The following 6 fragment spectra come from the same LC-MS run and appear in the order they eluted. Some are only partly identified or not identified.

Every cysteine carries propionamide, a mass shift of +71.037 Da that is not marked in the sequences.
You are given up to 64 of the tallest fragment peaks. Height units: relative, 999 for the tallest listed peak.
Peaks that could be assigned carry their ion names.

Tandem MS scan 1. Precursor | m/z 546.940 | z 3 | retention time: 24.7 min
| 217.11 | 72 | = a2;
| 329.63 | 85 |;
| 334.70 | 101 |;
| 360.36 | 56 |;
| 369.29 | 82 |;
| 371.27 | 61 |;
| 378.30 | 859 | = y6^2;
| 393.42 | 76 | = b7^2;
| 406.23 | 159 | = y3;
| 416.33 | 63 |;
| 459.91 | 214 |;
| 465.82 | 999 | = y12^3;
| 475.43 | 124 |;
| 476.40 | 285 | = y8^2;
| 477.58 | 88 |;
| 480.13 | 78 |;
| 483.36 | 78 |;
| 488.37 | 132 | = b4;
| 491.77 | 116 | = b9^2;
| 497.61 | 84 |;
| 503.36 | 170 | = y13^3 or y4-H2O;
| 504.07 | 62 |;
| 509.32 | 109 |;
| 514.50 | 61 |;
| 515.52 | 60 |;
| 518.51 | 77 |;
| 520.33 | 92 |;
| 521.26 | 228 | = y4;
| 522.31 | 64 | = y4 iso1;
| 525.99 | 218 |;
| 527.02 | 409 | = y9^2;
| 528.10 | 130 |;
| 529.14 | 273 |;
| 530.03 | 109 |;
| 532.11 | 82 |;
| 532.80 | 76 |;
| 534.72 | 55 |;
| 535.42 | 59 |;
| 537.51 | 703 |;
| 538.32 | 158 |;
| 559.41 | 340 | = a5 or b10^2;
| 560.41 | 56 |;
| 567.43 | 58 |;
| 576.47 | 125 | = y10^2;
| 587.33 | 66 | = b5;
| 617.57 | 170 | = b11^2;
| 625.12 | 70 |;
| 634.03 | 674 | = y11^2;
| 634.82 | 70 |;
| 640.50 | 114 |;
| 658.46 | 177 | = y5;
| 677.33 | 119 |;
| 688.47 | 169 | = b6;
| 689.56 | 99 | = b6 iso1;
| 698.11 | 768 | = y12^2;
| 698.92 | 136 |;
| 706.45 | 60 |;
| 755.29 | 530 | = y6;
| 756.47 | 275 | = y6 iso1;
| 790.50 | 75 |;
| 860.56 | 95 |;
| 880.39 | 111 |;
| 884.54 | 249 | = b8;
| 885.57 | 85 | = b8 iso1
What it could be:
1. MIKDVTPVPHN[Deamidated]GCR: confident

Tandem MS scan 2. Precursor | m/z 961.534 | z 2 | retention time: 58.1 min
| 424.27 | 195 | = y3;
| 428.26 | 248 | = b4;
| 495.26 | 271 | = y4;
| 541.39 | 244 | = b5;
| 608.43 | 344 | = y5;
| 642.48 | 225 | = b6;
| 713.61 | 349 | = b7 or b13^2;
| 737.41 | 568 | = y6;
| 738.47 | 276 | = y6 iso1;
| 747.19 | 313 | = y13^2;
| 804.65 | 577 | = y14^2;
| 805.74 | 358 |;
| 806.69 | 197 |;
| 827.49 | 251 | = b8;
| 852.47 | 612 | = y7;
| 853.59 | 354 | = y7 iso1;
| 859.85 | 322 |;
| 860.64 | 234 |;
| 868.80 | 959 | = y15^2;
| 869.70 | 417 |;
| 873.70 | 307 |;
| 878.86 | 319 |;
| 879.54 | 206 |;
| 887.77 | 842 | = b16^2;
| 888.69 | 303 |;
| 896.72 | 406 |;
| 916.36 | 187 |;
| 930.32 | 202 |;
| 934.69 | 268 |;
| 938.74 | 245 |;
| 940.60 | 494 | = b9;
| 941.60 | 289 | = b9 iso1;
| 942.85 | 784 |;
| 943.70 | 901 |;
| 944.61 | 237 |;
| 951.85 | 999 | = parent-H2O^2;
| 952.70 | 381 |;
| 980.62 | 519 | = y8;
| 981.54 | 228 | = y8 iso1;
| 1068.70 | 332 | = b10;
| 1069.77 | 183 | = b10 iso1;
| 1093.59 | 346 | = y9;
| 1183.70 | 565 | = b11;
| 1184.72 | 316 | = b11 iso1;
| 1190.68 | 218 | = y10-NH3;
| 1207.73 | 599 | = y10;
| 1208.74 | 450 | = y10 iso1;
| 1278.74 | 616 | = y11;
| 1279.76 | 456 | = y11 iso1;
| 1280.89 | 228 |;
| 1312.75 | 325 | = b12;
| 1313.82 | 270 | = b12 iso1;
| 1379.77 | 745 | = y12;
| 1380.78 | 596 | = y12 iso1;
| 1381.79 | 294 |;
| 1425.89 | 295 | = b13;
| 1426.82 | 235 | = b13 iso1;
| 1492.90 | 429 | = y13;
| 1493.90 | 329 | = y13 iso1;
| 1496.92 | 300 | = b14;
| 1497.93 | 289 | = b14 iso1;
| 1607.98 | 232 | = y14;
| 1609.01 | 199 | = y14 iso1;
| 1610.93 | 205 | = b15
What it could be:
1. ALKDLTANLKDELANYK selected as M+2: probable

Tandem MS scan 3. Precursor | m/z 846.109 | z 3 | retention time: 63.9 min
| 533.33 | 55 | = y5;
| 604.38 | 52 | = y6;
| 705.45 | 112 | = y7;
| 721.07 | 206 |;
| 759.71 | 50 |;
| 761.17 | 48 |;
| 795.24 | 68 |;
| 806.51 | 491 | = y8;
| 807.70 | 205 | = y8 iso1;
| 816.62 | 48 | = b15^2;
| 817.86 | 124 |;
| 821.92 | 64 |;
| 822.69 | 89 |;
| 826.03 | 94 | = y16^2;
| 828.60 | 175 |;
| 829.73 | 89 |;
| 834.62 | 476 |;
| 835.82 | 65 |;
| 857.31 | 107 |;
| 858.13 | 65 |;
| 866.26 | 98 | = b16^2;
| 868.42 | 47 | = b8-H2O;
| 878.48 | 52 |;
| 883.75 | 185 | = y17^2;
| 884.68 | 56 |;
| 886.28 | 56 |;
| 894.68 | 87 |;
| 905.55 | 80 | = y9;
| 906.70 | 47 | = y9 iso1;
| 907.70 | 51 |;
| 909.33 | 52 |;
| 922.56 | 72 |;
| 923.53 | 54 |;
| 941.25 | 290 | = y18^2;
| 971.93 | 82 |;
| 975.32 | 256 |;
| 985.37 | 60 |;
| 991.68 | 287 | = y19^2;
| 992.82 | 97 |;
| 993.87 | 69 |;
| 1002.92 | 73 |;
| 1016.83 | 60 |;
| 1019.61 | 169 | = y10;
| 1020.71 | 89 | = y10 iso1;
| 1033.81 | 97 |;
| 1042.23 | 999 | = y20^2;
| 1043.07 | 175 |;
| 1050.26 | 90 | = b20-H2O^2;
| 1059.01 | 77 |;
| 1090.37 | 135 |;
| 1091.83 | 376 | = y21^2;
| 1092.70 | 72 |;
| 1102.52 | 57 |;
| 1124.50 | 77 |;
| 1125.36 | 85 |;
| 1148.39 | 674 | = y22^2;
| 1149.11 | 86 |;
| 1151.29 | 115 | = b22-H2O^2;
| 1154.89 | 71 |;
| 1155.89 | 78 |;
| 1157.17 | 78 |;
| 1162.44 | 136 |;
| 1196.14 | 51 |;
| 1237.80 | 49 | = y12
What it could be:
1. QILVTTN[Deamidated]DKVGEFANVTTALSDAK: probable

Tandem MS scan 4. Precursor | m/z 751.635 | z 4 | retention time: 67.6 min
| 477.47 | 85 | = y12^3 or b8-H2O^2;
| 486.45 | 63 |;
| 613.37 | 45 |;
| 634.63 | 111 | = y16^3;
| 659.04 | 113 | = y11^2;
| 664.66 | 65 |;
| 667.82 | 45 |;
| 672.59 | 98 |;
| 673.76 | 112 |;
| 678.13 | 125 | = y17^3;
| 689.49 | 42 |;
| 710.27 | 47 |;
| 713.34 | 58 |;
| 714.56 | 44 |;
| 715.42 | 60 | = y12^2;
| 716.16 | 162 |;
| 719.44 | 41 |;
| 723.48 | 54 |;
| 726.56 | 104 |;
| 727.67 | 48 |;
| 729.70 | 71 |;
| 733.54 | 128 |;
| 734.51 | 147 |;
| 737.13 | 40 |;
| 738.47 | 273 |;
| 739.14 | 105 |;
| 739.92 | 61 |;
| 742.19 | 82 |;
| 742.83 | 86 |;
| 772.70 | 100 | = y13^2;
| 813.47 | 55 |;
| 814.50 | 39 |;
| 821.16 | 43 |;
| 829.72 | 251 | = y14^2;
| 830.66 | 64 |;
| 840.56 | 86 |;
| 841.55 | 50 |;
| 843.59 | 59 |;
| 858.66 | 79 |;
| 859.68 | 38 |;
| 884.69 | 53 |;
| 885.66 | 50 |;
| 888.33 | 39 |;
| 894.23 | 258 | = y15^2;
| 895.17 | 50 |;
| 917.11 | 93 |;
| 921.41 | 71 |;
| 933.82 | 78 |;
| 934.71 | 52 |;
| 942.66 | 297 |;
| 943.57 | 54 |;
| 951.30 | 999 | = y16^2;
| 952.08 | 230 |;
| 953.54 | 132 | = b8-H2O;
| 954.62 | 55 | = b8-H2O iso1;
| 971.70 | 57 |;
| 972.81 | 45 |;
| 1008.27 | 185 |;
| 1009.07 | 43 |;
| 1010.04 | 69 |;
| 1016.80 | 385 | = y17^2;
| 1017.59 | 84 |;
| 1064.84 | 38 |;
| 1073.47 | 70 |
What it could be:
1. EIKEMINLMNENNLTELEIEKEGLR selected as M+1: possible
2. EIKEMINLMN[Deamidated]ENNLTELEIEKEGLR: unlikely
3. EIKEMINLMNENN[Deamidated]LTELEIEKEGLR: unlikely
4. EIKEMINLMNEN[Deamidated]NLTELEIEKEGLR: unlikely
Deamidation and a 13C precursor both add about 1 Da.

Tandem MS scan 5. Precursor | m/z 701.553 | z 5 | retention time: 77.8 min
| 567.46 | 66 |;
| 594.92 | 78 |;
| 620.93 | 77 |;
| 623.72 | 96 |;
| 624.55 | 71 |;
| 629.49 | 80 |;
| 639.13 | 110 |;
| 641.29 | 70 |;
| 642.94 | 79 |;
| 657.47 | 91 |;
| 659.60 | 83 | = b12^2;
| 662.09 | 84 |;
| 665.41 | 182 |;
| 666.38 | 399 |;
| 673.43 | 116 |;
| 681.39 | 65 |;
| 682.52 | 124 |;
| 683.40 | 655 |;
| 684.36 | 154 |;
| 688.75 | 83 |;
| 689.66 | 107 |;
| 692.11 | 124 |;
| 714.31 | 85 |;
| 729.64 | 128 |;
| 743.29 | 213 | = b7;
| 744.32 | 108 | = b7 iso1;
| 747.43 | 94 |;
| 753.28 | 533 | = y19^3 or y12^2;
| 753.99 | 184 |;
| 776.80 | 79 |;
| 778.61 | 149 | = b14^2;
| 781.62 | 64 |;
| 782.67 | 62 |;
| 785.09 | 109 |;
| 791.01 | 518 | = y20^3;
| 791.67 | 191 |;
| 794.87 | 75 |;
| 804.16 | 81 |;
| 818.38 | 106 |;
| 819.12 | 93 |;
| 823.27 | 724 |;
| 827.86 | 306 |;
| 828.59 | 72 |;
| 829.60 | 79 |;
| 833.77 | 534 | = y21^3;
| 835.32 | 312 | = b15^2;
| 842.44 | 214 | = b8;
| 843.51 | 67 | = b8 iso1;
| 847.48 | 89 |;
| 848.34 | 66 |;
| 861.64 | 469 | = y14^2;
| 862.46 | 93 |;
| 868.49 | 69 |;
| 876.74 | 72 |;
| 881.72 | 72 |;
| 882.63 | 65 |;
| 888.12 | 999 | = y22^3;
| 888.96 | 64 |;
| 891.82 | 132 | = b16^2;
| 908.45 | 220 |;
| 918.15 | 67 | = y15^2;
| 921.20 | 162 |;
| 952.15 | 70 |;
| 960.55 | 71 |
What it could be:
1. TLGKEDVVYQLATHILSEEVTHEEMFENLK selected as M+1: likely
2. TLGKEDVVYQLATHILSEEVTHEEMFEN[Deamidated]LK: unlikely
3. TLGKEDVVYQ[Deamidated]LATHILSEEVTHEEMFENLK: unlikely

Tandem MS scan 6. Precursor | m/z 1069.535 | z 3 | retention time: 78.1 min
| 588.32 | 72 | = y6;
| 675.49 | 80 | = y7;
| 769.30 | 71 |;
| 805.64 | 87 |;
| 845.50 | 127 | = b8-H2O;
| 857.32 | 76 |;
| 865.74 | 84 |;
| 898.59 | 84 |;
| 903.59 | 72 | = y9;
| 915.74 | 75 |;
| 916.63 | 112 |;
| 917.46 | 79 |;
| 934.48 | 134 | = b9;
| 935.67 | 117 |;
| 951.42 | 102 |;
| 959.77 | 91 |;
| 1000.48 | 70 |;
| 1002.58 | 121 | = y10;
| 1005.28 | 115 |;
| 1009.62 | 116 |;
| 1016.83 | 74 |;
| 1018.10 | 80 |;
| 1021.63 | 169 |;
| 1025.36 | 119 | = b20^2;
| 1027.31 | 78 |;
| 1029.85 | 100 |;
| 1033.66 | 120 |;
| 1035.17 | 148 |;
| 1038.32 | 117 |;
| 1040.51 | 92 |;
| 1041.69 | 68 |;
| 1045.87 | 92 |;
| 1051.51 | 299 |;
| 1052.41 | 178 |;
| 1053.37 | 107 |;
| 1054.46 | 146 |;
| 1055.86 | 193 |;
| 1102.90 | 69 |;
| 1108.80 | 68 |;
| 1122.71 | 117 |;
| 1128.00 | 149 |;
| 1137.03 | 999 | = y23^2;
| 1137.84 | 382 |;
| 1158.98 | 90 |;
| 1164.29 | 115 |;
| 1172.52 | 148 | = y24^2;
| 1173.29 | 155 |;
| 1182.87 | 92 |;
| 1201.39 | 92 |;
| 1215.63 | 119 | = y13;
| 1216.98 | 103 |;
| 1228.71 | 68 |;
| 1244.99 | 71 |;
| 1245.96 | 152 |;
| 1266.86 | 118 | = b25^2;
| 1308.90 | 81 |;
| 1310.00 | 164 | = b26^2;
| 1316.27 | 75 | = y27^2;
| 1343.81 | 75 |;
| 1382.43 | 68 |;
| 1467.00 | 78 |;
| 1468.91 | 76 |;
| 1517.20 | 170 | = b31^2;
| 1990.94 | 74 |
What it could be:
1. DEAFLSSLAPNYGGN[Deamidated]LDIIGGVVVESGDGALR: possible
2. DEAFLSSLAPN[Deamidated]YGGNLDIIGGVVVESGDGALR: unlikely
The site of the modification is ambiguous.

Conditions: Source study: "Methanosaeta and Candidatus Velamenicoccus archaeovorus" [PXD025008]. Experimental condition: run type: fraction series; organism: Methanosaeta and Candidatus Velamenicoccus archaeovorus (enrichment culture); material: cells; medium: methanogenic medium with limonene as carbon source; fraction: gel slice 10. Digestion enzyme: trypsin. Peptides were fragmented with CID and the spectra were recorded on LTQ Orbitrap Velos. Low-resolution MS/MS; allow 0.5 m/z on fragment masses.